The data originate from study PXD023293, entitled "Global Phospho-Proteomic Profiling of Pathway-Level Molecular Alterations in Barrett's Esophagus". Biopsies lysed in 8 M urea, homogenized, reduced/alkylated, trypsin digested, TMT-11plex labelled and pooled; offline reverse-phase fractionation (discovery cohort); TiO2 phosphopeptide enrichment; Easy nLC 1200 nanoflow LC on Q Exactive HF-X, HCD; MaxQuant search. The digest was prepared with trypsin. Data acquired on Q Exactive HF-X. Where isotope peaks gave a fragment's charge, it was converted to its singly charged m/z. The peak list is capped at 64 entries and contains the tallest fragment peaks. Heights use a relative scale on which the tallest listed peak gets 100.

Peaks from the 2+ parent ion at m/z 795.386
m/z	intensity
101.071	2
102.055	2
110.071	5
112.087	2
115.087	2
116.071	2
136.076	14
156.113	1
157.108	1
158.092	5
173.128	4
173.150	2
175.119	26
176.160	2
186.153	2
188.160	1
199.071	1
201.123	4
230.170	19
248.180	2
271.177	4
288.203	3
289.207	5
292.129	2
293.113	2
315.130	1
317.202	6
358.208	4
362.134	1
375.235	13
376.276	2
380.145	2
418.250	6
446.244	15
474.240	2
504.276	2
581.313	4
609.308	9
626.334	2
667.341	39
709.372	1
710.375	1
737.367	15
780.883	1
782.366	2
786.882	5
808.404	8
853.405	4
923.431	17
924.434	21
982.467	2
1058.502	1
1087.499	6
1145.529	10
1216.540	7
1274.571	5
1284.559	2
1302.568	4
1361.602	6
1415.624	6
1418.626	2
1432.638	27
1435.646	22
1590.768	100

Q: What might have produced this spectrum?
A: [TMT6plex]-SEYQADYESLR - 0.99

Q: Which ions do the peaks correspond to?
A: 667.341: y5 | 175.119: y1 | 230.170: cleaved tag | 923.431: b6 | 446.244: b2 | 737.367: b4 | 136.076: Imm-Y | 375.235: y3 | 609.308: b3 | 808.404: b5 | 317.202: b1 | 418.250: a2 | 158.092: y1-NH3 | 1274.571: a9 | 289.207: a1 | 1302.568: b9 | 581.313: a3 | 271.177: y2-NH3 | 853.405: y7 | 358.208: y3-NH3 | 201.123: SL internal | 173.128: SL-CO internal | 288.203: y2 | 1284.559: b9-H2O | 782.366: y6 | 293.113: EY internal | 504.276: y4 | 112.087: Imm-R-NH3 | 101.071: Imm-Q | 292.129: YQ internal | 102.055: Imm-E | 380.145: YES internal | 315.130: QAD internal | 362.134: YES-H2O internal | 709.372: a4 | 157.108: y1-H2O